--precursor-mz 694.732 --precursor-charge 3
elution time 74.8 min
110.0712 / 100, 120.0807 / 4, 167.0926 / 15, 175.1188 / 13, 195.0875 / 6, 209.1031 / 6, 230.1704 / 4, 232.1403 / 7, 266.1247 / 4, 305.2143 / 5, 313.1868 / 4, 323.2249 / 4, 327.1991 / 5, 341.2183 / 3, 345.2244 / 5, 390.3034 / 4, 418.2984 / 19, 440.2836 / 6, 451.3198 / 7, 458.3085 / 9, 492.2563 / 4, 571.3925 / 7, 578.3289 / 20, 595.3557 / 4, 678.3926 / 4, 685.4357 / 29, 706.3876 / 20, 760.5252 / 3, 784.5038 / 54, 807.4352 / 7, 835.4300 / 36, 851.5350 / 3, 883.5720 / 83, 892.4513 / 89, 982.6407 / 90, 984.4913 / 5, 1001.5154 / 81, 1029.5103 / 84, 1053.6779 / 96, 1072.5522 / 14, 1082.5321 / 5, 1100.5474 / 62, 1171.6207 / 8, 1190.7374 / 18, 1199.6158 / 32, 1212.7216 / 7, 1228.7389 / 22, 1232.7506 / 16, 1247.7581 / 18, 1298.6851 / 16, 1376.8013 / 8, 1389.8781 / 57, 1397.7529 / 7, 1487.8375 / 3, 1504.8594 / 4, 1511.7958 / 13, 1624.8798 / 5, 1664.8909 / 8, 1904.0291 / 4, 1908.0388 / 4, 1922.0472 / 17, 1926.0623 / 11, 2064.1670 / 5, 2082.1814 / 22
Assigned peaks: {"175.1188": "y1", "232.1403": "y2", "345.2244": "y3", "458.3085": "y4", "571.3925": "y5", "685.4357": "y6", "784.5038": "y7", "883.5720": "y8", "982.6407": "y9", "1053.6779": "y10", "1190.7374": "y11", "1247.7581": "y12", "1376.8013": "y13", "1504.8594": "y14", "1664.8909": "y15", "418.2984": "b1", "578.3289": "b2", "706.3876": "b3", "835.4300": "b4", "892.4513": "b5", "1029.5103": "b6", "1100.5474": "b7", "1199.6158": "b8", "1298.6851": "b9", "1397.7529": "b10", "1511.7958": "b11", "1624.8798": "b12", "1487.8375": "y14-NH3", "1082.5321": "b7-H2O", "390.3034": "a1", "678.3926": "a3", "807.4352": "a4", "1001.5154": "a6", "1072.5522": "a7", "1171.6207": "a8", "2082.1814": "parent", "167.0926": "int GH-CO", "195.0875": "int GH", "209.1031": "int HA", "266.1247": "int GHA", "313.1868": "int VVN", "341.2183": "int NIL", "440.2836": "int VNIL", "110.0712": "immonium H", "305.2143": "whole tag"}
Assignment: (tmtpro)-LC(cam)QEGHAVVVNILIGR (0.99)
Modifications: a TMTpro tag on the N-terminus and carbamidomethylation on C2 | Stretches of unproven order: none

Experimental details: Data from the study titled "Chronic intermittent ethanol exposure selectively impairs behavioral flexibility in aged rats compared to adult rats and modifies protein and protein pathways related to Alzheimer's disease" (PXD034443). The sample originates from Rattus norvegicus. Sample conditions: material: hippocampus; time: aged (70 weeks old at start); tmt mix: ethanol gavage and water gavage rats; fraction: 14. For digestion, trypsin was used. Which instrument? Q Exactive HF.